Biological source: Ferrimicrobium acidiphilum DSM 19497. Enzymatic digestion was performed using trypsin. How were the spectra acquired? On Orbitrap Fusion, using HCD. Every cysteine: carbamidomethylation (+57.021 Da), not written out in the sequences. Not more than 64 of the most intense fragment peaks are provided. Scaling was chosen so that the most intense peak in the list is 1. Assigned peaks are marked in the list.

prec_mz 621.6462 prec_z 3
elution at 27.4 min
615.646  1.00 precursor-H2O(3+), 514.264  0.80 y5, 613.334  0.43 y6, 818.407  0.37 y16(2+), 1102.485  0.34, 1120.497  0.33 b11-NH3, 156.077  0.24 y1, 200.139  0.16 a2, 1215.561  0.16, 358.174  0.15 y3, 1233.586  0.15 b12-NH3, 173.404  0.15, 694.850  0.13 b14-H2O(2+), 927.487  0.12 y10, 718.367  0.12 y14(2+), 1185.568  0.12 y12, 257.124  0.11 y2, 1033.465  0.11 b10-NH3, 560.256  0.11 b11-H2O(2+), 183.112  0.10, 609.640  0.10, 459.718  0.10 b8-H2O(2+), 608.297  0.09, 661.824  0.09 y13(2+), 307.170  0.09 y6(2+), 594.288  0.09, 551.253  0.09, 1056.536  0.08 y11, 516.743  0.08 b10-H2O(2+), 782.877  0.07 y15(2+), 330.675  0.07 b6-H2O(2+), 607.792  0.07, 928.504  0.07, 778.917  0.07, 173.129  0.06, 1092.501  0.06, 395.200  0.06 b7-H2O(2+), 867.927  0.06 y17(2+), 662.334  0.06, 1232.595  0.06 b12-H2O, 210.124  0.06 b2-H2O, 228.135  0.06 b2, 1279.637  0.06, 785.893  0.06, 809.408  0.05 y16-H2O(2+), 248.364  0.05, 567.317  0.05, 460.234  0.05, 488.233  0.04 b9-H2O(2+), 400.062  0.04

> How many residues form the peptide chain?
It has 18 residues.

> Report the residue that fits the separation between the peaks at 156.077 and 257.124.
That is a gap of 101.047, so it matches threonine (T) (residue mass 101.048).

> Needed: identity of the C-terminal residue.
H, that is, histidine.

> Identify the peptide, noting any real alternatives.
QVAELHEEGGSLVGVTTH
Certainty: near certain
Lower-ranked matches: none

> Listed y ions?
y1, y2, y3, y5, y6, y10, y11, y12, y13, y14, y15, y16 and y17.